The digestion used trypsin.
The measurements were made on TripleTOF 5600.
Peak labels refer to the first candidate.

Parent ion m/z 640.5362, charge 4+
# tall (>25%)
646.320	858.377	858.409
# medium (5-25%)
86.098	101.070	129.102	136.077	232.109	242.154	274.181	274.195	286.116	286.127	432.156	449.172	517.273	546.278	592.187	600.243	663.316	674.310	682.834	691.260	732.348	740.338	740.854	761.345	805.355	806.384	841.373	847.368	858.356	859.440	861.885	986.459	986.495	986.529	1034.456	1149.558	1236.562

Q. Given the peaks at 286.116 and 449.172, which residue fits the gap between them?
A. Spacing 163.056 -> tyrosine (Y), residue mass 163.063.

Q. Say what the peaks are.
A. y4 = 517.273, y5 +E = 646.320, y6 +D = 761.345, y7 +P = 858.409, y8 +K = 986.495, y9 +Y = 1149.558, y10 +S = 1236.562, y11 2+ +Q = 682.834, y12 2+ +D = 740.338, b3 +NGN = 286.116, b4 +Y = 449.172, y7-NH3 = 841.373, y11-NH3 2+ = 674.310, b4-NH3 = 432.156, b5-NH3 = 592.187, b6-NH3 = 691.260, imm(L/I) = 86.098, imm(Q) = 101.070, imm(Y) = 136.077

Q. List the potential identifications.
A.
* NGNYC[Carbamidomethyl]VLQMDQSYKPDENEVR	99%

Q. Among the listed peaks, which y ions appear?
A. y4, y5, y6, y7, y8, y9, y10, y11 and y12.